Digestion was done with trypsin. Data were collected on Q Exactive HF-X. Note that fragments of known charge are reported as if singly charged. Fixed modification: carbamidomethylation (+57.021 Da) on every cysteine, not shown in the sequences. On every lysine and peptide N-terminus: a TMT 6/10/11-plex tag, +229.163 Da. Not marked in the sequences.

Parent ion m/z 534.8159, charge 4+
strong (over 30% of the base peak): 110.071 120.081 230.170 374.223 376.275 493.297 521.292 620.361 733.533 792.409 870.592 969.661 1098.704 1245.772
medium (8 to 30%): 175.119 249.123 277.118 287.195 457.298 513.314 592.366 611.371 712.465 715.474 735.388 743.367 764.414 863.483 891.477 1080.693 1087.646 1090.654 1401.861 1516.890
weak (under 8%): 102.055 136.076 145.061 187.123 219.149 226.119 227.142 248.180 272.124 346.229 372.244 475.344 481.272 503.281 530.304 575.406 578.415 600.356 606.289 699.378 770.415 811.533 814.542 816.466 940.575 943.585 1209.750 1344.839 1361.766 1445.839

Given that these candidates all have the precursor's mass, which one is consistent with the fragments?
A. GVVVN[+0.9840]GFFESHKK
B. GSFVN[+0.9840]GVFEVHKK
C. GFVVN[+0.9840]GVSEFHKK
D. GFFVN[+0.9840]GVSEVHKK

B
For the b and y ions, the match counts are 4 for A, 16 for B, 4 for C and 6 for D.

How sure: very high
Fragment matches: Imm-E (102.055); Imm-H (110.071); Imm-F (120.081); intact tag (230.170); internal FE-CO (249.123); internal VN[+0.9840]G (272.124); internal FE (277.118); b1 (287.195); a2 (346.229); b2 (374.223); y1 (376.275); a3 (493.297); b3-H2O (503.281); b3 (521.292); a4 (592.366); b4 (620.361); y2 (733.533); b5 (735.388); a6 (764.414); b6 (792.409); a7 (863.483); y3 (870.592); b7 (891.477); y4 (969.661); y5-H2O (1080.693); y5 (1098.704); y6 (1245.772); y7 (1344.839); y8 (1401.861); y9 (1516.890)